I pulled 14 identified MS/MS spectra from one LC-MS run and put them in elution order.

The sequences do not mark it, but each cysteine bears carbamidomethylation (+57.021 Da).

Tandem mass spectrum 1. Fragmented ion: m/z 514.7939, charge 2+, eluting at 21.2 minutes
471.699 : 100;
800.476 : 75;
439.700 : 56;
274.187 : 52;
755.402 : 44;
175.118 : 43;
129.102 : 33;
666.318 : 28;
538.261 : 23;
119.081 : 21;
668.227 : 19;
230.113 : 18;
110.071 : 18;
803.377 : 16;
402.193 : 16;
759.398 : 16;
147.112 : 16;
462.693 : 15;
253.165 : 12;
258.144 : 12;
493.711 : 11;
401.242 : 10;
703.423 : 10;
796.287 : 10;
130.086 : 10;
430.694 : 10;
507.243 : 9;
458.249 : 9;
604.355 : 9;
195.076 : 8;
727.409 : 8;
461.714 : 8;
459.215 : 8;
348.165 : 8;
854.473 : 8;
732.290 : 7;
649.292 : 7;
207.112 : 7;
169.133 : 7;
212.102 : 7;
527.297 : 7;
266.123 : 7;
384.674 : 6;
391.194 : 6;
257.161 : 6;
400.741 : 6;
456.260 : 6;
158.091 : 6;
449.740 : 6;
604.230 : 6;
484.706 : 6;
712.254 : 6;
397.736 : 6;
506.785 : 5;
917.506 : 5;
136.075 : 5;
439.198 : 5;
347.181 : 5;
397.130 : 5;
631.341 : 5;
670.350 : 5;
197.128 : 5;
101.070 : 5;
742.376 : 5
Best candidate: IRQEVEVR [99%]
Molecular formula: C43H77N15O14; Cleavages seen: 6 of 7; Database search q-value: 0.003; Protein: Peptidase S8/S53 domain-containing protein (Fjoh_3058, A5FFE9); Residues: 778-785; Species: Flavobacterium johnsoniae; Precursor neutral mass: 1027.573 Da; Order not fixed by the main ion series: V5-E6
Fragment matches: 101.070 Q immonium, 158.091 y1-NH3, 175.118 y1, 253.165 b2-NH3, 257.161 y2-NH3, 274.187 y2, 449.740 y7-NH3++, 458.249 y7++, 527.297 b4, 631.341 y5, 727.409 a6, 742.376 y6-NH3, 755.402 b6, 759.398 y6, 854.473 b7
Probably co-isolated: LNHQFTDR/2 at m/z 515.75, with 391.194 y3, 538.261 y4, 666.318 y5, 803.377 y6

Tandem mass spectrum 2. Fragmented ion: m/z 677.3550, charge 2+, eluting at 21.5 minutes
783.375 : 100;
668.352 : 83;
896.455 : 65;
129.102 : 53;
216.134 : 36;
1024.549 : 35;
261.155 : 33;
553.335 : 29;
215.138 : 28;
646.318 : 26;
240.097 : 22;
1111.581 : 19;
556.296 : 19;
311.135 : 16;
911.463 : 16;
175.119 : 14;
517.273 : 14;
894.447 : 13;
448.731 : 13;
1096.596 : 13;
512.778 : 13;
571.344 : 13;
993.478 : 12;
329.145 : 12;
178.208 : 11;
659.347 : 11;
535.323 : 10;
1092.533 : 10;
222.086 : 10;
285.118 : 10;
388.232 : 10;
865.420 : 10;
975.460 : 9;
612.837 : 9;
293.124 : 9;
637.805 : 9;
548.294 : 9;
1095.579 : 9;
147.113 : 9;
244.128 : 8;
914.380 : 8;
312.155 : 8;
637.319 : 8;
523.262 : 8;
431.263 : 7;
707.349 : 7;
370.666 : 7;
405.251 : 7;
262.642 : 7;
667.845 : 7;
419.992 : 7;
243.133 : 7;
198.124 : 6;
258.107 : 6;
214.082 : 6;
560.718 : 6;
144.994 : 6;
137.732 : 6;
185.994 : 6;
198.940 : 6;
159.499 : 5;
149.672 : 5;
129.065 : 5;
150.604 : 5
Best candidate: ELSKLHEENVR [99%]
Molecular formula: C57H96N18O20; Cleavages seen: 9 of 10; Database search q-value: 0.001; Protein: Ribosomal RNA small subunit methyltransferase I (rsmI, A5FMF1); Residues: 186-196; Species: Flavobacterium johnsoniae; Precursor neutral mass: 1352.695 Da; Order not fixed by the main ion series: N9-V10
Fragment matches: 175.119 y1, 198.124 int(SK-H2O), 215.138 a2, 216.134 int(SK), 243.133 b2, 312.155 b3-H2O, 388.232 y3, 448.731 y7++, 512.778 y8++, 517.273 y4, 553.335 b5-H2O, 556.296 y9++, 571.344 b5, 612.837 y10++, 646.318 y5, 668.352 prec-H2O++, 783.375 y6, 896.455 y7, 1024.549 y8, 1111.581 y9

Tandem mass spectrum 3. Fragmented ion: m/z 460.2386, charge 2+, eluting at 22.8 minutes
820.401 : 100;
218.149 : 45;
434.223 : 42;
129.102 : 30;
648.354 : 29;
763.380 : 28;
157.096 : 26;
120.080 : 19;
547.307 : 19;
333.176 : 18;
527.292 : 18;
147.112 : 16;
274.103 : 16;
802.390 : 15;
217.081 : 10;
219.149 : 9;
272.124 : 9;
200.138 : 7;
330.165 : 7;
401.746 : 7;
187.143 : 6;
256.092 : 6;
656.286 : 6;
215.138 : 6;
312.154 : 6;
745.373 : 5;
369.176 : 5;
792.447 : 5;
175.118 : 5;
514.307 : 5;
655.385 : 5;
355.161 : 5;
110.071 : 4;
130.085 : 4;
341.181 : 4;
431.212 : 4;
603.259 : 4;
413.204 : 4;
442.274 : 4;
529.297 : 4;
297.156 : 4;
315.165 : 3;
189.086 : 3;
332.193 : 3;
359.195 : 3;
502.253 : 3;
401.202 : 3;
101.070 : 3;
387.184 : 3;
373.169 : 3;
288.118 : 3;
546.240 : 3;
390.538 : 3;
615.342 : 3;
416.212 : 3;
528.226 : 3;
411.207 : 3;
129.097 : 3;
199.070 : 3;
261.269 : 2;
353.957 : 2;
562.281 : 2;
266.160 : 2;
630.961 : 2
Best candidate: VGDTITDAK [99%]
Molecular formula: C38H66N10O16; Cleavages seen: 8 of 8; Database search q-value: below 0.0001; Protein: Elongation factor 4 (lepA, A5FLU8); Residues: 269-277; Species: Flavobacterium johnsoniae; Precursor neutral mass: 918.463 Da; Order not fixed by the main ion series: none
Fragment matches: 129.102 a2, 130.085 y1-NH3, 147.112 y1, 157.096 b2, 187.143 int(TI-CO), 189.086 int(DT-CO), 199.070 int(DT-H2O), 200.138 y2-H2O, 215.138 int(TI), 217.081 int(DT), 218.149 y2, 256.092 int(GDT-H2O), 272.124 b3, 274.103 int(GDT), 288.118 int(TDA), 312.154 int(DTI-H2O), 315.165 y3-H2O, 330.165 int(DTI), 333.176 y3, 355.161 b4-H2O, 373.169 b4, 387.184 int(GDTI), 401.202 int(ITDA), 416.212 y4-H2O, 431.212 int(DTIT), 434.223 y4, 529.297 y5-H2O, 547.307 y5, 648.354 y6, 745.373 y7-H2O, 763.380 y7, 802.390 y8-H2O, 820.401 y8

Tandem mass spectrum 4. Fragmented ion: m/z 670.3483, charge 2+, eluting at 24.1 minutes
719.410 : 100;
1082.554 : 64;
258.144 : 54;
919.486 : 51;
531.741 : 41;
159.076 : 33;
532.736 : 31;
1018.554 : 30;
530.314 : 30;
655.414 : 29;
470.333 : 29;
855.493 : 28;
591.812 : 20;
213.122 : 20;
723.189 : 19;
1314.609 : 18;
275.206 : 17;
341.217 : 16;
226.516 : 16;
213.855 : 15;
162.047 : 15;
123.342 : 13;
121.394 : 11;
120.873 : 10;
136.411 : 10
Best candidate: TGVYAEPSM[Oxidation]LKK [90%]
Molecular formula: C59H98N14O19S; Cleavages seen: 5 of 11; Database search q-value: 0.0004; Protein: Aminopeptidase N (Fjoh_1551, A5FJN6); Residues: 233-244; Species: Flavobacterium johnsoniae; Precursor neutral mass: 1338.682 Da; Order not fixed by the main ion series: T1-G2, A5-E6, P7-L10
Fragment matches: 159.076 b2, 258.144 b3, 275.206 y2, 655.414 y6-CH4SO, 719.410 y6, 855.493 y8-CH4SO, 919.486 y8, 1018.554 y9-CH4SO, 1082.554 y9

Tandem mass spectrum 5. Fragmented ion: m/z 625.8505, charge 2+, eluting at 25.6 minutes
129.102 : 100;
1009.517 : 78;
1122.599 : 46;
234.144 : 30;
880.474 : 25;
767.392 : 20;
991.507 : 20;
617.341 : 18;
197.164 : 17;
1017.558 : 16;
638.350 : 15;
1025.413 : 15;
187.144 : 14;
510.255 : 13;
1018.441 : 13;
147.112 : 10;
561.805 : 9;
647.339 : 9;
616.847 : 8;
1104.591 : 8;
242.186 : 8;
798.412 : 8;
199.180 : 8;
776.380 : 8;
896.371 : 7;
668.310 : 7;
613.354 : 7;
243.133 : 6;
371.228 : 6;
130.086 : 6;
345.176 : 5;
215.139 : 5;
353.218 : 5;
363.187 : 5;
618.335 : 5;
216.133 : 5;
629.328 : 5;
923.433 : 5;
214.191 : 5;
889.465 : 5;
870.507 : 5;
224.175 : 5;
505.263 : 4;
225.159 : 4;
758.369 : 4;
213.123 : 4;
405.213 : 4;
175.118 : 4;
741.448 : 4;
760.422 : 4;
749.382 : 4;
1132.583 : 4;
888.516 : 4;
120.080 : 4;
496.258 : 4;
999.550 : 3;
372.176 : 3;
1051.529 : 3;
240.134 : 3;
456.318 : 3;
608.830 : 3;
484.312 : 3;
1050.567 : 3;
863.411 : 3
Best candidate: KIELEKFESK [99%]
Molecular formula: C57H95N13O18; Cleavages seen: 9 of 9; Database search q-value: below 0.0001; Protein: DNA mismatch repair protein MutS domain protein (Fjoh_2709, A5FGE2); Residues: 277-286; Species: Flavobacterium johnsoniae; Precursor neutral mass: 1249.686 Da; Order not fixed by the main ion series: none
Fragment matches: 120.080 F immonium, 129.102 y1-H2O, 130.086 y1-NH3, 147.112 y1, 214.191 a2, 215.139 int(IE-CO), 216.133 y2-H2O, 224.175 b2-H2O, 225.159 b2-NH3, 234.144 y2, 242.186 b2, 243.133 int(IE), 345.176 y3-H2O, 353.218 b3-H2O, 363.187 y3, 371.228 b3, 372.176 int(ELE), 405.213 int(EKF), 456.318 a4, 484.312 b4, 496.258 y8-H2O++, 505.263 y8++, 510.255 y4, 561.805 y9++, 613.354 b5, 616.847 prec-H2O++, 617.341 prec-NH3++, 638.350 y5, 741.448 b6, 749.382 y6-H2O, 767.392 y6, 870.507 b7-H2O, 880.474 y7, 888.516 b7, 991.507 y8-H2O, 999.550 b8-H2O, 1009.517 y8, 1017.558 b8, 1104.591 b9, 1122.599 y9

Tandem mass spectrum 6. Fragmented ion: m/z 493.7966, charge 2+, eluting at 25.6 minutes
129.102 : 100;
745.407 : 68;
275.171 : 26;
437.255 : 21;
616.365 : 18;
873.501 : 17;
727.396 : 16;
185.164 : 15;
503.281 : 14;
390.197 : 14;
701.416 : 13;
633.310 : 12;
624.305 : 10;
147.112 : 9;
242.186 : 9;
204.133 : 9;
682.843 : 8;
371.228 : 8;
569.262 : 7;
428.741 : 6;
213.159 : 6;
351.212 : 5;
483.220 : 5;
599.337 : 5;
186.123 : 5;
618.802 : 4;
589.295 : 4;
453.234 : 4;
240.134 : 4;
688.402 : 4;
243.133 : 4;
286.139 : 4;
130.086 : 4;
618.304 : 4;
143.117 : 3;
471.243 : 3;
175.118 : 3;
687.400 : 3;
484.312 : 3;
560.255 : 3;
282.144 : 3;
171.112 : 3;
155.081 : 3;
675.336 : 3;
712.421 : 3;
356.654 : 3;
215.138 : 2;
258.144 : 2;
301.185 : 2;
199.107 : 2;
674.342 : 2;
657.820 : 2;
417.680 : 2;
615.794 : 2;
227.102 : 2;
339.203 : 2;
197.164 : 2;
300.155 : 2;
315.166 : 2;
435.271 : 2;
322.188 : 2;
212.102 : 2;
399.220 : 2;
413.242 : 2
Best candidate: IKELLDAGK [90%]
Molecular formula: C44H79N11O14; Cleavages seen: 8 of 8; Precursor neutral mass: 985.579 Da; Order not fixed by the main ion series: none
Fragment matches: 129.102 y1-H2O, 130.086 y1-NH3, 147.112 y1, 186.123 y2-H2O, 204.133 y2, 215.138 int(EL-CO), 242.186 b2, 243.133 int(EL), 258.144 y3-NH3, 275.171 y3, 300.155 int(LDA), 371.228 b3, 390.197 y4, 428.741 y8-NH3++, 437.255 y8++, 471.243 int(ELLD), 484.312 b4, 503.281 y5, 599.337 y6-NH3, 616.365 y6, 712.421 b6, 727.396 y7-H2O, 745.407 y7, 873.501 y8

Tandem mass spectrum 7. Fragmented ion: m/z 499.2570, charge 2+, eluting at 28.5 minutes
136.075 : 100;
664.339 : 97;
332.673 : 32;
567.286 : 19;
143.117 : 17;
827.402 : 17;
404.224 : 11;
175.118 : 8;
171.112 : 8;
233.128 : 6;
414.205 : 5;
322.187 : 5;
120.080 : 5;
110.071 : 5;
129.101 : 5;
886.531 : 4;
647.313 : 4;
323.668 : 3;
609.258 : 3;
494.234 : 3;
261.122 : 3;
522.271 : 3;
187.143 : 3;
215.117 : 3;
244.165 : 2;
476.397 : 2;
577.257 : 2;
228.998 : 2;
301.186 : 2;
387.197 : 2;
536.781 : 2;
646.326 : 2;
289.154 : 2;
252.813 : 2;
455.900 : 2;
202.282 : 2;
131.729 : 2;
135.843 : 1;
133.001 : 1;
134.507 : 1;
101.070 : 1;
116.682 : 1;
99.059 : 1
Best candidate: GLYPYTQR [99%]
Molecular formula: C46H68N12O13; Cleavages seen: 5 of 7; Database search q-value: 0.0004; Protein: Anaerobic ribonucleoside-triphosphate reductase (Fjoh_4058, A5FCK4); Residues: 493-500; Species: Flavobacterium johnsoniae; Precursor neutral mass: 996.499 Da; Order not fixed by the main ion series: G1-L2, T6-Q7
Fragment matches: 101.070 Q immonium, 136.075 Y immonium, 143.117 a2, 171.112 b2, 175.118 y1, 233.128 int(YP-CO), 261.122 int(YP), 323.668 y5-H2O++, 332.673 y5++, 387.197 y3-NH3, 404.224 y3, 414.205 y6++, 567.286 y4, 646.326 y5-H2O, 647.313 y5-NH3, 664.339 y5, 827.402 y6

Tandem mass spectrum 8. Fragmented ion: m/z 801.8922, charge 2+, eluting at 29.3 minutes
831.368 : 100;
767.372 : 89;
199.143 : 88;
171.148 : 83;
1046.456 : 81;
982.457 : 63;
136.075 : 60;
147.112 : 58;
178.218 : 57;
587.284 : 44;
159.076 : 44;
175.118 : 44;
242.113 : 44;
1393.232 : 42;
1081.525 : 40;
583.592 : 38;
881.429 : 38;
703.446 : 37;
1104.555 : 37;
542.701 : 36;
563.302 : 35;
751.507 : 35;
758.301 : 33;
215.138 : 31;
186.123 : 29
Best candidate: VVASTVTNPM[Oxidation]YNYK [90%]
Molecular formula: C71H111N17O23S; Cleavages seen: 5 of 13; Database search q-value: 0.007; Protein: RagB/SusD domain protein (Fjoh_3524, A5FE35); Residues: 341-354; Species: Flavobacterium johnsoniae; Precursor neutral mass: 1601.770 Da; Order not fixed by the main ion series: A3-V6, T7-N8, P9-M10, Y11-Y13
Fragment matches: 136.075 Y immonium, 147.112 y1, 171.148 a2, 199.143 b2, 587.284 y4, 767.372 y6-CH4SO, 831.368 y6, 982.457 y8-CH4SO, 1046.456 y8, 1081.525 y9-CH4SO

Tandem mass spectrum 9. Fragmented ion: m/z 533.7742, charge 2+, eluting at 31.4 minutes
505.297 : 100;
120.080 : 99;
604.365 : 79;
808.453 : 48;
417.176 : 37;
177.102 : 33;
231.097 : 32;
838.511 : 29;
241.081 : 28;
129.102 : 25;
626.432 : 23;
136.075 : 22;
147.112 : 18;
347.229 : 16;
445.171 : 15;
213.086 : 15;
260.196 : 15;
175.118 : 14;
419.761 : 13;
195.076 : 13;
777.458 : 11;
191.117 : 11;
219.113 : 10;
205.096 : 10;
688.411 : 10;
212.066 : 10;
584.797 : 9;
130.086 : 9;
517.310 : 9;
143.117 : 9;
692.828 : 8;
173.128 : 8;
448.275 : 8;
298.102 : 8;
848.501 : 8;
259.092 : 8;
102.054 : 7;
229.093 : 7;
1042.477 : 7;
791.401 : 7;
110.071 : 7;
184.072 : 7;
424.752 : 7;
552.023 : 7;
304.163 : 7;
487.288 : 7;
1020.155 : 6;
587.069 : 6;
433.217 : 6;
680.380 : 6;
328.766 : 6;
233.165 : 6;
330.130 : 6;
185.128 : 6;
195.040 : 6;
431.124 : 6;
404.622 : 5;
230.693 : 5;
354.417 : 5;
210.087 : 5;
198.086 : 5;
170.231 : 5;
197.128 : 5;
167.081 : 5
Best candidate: EEGFVGTSLK [99%]
Molecular formula: C47H75N11O17; Cleavages seen: 7 of 9; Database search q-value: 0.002; Protein: DNA topoisomerase (ATP-hydrolyzing) (Fjoh_2475, A5FH14); Residues: 538-547; Species: Flavobacterium johnsoniae; Precursor neutral mass: 1065.534 Da; Order not fixed by the main ion series: G3-F4
Fragment matches: 102.054 a1, 120.080 F immonium, 129.102 y1-H2O, 130.086 y1-NH3, 147.112 y1, 177.102 int(GF-CO), 205.096 int(GF), 231.097 a2, 241.081 b2-H2O, 259.092 b2, 260.196 y2, 298.102 b3-H2O, 304.163 int(GFV), 347.229 y3, 445.171 b4-H2O, 448.275 y4, 487.288 y5-H2O, 505.297 y5, 604.365 y6, 808.453 y8

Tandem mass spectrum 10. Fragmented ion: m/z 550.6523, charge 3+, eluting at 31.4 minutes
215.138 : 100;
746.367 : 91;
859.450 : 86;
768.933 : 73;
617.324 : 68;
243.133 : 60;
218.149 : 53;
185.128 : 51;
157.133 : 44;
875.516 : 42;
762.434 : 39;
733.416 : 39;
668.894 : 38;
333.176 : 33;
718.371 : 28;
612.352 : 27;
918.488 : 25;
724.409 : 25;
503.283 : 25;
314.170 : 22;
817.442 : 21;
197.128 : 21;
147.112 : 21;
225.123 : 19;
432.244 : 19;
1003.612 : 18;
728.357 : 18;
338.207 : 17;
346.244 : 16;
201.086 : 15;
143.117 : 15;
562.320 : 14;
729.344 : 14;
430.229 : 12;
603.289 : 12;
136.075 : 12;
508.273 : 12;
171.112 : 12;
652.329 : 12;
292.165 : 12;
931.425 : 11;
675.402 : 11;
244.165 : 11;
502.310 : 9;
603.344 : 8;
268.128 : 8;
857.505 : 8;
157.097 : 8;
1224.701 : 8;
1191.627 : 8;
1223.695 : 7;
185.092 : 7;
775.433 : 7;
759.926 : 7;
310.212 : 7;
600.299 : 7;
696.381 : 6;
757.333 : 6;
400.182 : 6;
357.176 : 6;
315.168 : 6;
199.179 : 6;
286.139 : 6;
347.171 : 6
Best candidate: IAELGYKLSLTDKAK [99%]
Molecular formula: C75H128N18O23; Cleavages seen: 12 of 14; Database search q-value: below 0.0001; Protein: ATPase AAA-2 domain protein (Fjoh_2583, A5FGR7); Residues: 766-780; Species: Flavobacterium johnsoniae; Precursor neutral mass: 1648.935 Da; Order not fixed by the main ion series: G5-Y6, T11-D12
Fragment matches: 136.075 Y immonium, 143.117 int(LG-CO), 147.112 y1, 157.133 a2, 171.112 int(LG), 185.128 b2, 197.128 int(LT-H2O), 201.086 int(AE), 215.138 int(LT), 218.149 y2, 292.165 int(YK), 314.170 b3, 315.168 int(DKA), 338.207 y6++, 346.244 y3, 502.310 y9++, 562.320 y5, 603.344 y11-H2O++, 612.352 y11++, 668.894 y12++, 675.402 y6, 724.409 y13-H2O++, 733.416 y13++, 759.926 y14-H2O++, 762.434 y7, 768.933 y14++, 775.433 b7, 857.505 y8-H2O, 875.516 y8, 1003.612 y9, 1223.695 y11, 1224.701 y11 isotope
Probably co-isolated: ELLENAVDAK/2 at m/z 551.29, with 243.133 b2, 333.176 y3, 432.244 y4, 503.283 y5, 617.324 y6, 746.367 y7, 859.450 y8

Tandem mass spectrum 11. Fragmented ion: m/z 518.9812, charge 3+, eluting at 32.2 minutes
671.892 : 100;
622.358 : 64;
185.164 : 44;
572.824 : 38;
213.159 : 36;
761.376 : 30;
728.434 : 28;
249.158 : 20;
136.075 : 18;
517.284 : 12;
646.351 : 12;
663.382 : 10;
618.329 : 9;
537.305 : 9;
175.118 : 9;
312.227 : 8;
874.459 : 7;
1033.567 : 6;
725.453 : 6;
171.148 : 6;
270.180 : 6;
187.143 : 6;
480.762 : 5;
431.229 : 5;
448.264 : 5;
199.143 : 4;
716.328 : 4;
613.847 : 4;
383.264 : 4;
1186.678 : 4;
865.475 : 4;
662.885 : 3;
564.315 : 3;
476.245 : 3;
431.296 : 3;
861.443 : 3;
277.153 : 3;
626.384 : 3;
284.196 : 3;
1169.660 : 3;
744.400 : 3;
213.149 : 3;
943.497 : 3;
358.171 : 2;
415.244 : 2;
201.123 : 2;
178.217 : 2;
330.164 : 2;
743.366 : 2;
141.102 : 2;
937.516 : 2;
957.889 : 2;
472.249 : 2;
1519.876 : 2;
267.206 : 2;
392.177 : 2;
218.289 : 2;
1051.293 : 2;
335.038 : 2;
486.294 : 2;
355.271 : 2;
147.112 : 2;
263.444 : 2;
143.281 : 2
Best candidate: VLVVALVKDEASRR [99%]
Molecular formula: C68H123N21O20; Cleavages seen: 9 of 13; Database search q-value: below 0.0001; Protein: Hypothetical lipoprotein (Fjoh_3444, A5FEB9); Residues: 42-55; Species: Flavobacterium johnsoniae; Precursor neutral mass: 1553.922 Da; Order not fixed by the main ion series: K8-D9, E10-R13
Fragment matches: 171.148 int(VV-CO), 175.118 y1, 185.164 a2, 199.143 int(VV), 213.159 b2, 270.180 int(VVA), 284.196 int(VAL), 312.227 b3, 383.264 int(LVVA), 415.244 y11+++, 431.229 y7++, 448.264 y12+++, 472.249 y8-NH3++, 480.762 y8++, 537.305 y9++, 564.315 y10-NH3++, 572.824 y10++, 613.847 y11-NH3++, 618.329 y5, 622.358 y11++, 662.885 y12-H2O++, 663.382 y12-NH3++, 671.892 y12++, 716.328 y6-NH3, 728.434 y13++, 861.443 y7, 943.497 y8-NH3
Probably co-isolated: YLDGLTAER/2 at m/z 519.26, with 277.153 b2, 476.245 y4, 646.351 y6, 761.376 y7, 874.459 y8

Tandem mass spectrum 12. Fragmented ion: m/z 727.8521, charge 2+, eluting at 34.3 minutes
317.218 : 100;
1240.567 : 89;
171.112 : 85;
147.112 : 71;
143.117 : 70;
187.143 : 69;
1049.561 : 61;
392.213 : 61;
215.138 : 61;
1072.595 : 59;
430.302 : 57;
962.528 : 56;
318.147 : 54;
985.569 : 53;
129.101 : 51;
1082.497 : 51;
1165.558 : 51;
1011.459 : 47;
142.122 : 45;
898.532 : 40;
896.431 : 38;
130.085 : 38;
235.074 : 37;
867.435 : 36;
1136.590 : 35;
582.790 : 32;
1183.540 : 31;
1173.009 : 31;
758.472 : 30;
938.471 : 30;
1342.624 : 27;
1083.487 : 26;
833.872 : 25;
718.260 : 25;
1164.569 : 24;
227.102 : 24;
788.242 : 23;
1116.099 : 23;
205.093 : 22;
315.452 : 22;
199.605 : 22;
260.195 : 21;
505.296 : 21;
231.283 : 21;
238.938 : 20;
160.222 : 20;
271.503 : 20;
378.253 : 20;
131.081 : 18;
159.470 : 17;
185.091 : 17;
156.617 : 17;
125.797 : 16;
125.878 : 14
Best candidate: ITGTADDFEISTGK [99%]
Molecular formula: C62H99N15O25; Cleavages seen: 8 of 13; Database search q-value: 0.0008; Protein: AsmA family protein (Fjoh_3185, A5FF12); Residues: 1033-1046; Species: Flavobacterium johnsoniae; Precursor neutral mass: 1453.690 Da; Order not fixed by the main ion series: I1-T2, D7-E9, S11-G13
Fragment matches: 129.101 y1-H2O, 130.085 y1-NH3, 147.112 y1, 187.143 a2, 215.138 b2, 392.213 y4, 505.296 y5, 896.431 y8, 1011.459 y9, 1082.497 y10, 1183.540 y11, 1240.567 y12

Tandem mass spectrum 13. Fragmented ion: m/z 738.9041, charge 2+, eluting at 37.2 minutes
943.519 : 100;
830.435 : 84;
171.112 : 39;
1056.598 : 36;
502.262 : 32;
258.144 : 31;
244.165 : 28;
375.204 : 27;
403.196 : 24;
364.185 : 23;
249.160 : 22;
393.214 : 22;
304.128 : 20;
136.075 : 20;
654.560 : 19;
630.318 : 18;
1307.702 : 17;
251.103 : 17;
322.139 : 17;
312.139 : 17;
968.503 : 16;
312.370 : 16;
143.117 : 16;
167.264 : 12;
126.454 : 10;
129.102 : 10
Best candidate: VASYILSLQGSNPK [99%]
Molecular formula: C66H109N17O21; Cleavages seen: 8 of 13; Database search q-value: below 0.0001; Protein: Cytochrome c, class I (Fjoh_2538, A5FGW1); Residues: 266-279; Species: Flavobacterium johnsoniae; Precursor neutral mass: 1475.794 Da; Order not fixed by the main ion series: V1-A2, S7-L8, G10-N12, P13-K14
Fragment matches: 129.102 y1-H2O, 136.075 Y immonium, 143.117 a2, 171.112 b2, 244.165 y2, 251.103 int(SY), 258.144 b3, 304.128 int(ASY-H2O), 322.139 int(ASY), 364.185 int(SYI), 403.196 b4-H2O, 502.262 y5, 630.318 y6, 830.435 y8, 943.519 y9, 1056.598 y10

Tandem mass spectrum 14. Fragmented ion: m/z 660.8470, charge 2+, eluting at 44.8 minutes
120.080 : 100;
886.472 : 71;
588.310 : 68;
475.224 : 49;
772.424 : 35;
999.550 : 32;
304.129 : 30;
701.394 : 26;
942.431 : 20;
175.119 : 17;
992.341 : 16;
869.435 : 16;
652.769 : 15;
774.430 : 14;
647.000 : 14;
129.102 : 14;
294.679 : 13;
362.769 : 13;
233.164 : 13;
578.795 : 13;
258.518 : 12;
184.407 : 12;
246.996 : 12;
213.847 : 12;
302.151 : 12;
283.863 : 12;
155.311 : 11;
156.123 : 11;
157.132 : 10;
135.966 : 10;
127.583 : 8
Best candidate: SSFINALIGQDR [99%]
Molecular formula: C57H93N17O19; Cleavages seen: 7 of 11; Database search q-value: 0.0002; Protein: GTPase Der (der, A5FIR0); Residues: 191-202; Species: Flavobacterium johnsoniae; Precursor neutral mass: 1319.679 Da; Order not fixed by the main ion series: S1-F3, G9-D11
Fragment matches: 120.080 F immonium, 175.119 y1, 304.129 b3-H2O, 475.224 y4, 588.310 y5, 701.394 y6, 772.424 y7, 869.435 y8-NH3, 886.472 y8, 999.550 y9

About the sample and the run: This one is from Flavobacterium johnsoniae UW101. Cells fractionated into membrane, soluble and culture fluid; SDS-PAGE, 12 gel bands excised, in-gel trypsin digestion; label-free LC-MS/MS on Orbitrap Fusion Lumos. Sample details: strain: UW101; extract: SDS-PAGE gel bands, trypsin digest. The proteins underwent trypsin digestion. Source instrument: Orbitrap Fusion Lumos.